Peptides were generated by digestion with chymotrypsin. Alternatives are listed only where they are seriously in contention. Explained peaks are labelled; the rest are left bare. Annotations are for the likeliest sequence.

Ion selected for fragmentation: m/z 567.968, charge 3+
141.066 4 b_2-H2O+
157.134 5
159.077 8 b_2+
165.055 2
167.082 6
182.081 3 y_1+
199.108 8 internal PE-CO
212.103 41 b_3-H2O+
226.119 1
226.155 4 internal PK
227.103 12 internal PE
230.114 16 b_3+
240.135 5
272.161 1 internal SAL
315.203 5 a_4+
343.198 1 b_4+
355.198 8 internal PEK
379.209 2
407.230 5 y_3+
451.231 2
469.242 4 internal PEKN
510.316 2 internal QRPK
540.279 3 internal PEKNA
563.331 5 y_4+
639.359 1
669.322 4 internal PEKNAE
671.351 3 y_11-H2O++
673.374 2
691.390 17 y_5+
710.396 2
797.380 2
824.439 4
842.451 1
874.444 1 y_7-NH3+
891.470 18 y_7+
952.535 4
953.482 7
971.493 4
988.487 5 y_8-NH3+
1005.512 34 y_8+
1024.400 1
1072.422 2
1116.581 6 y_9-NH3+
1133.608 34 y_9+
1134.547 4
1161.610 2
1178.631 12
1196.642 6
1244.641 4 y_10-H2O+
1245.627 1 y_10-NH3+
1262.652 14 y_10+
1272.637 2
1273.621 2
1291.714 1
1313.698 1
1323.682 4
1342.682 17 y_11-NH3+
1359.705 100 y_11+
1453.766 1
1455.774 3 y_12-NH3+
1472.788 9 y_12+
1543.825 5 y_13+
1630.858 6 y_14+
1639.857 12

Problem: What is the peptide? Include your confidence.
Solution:
1. ASALPEKNAEQRPKY (confidence 0.99)

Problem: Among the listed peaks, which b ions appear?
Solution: b2, b3 and b4.

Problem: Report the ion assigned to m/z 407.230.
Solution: The peak at m/z 407.230 is y_3+: the last 3 residues (PKY), charge 1+.